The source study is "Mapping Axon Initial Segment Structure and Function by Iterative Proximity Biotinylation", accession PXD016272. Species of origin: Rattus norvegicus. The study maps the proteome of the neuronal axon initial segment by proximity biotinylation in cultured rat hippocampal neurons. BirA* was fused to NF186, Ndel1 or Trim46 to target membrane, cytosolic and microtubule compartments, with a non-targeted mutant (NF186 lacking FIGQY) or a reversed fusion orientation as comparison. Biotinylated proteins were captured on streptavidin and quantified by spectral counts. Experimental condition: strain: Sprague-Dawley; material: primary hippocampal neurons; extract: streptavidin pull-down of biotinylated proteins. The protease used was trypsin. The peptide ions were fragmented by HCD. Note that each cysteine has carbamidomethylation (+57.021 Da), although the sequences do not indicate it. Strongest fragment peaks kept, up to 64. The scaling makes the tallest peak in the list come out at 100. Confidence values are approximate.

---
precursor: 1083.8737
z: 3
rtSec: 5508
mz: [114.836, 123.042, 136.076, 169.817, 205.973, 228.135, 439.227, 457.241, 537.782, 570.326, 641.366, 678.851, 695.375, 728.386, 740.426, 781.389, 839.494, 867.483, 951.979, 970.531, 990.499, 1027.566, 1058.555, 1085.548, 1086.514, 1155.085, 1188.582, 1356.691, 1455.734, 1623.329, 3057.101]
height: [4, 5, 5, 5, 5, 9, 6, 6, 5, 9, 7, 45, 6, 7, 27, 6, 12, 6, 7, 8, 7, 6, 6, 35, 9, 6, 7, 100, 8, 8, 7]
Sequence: NITQIAVVMGSCTAGGAYVPAMADENIIVQR [0.90]
Modified residues: only the fixed ones
Elemental formula: C138H229N39O45S3
Calculated monoisotopic mass: 3248.5992 Da
Precursor mass error: +0.0 ppm
Bonds covered: 11 of 30
Precursor neutral mass: 3248.599 Da
Marked peaks:
136.076	Imm-Y
228.135	b2
439.227	b4-H2O
457.241	b4
570.326	b5
641.366	b6
678.851	y12++
728.386	y13++
740.426	b7
839.494	b8
970.531	b9
1027.566	b10
1188.582	y10
1356.691	y12
1455.734	y13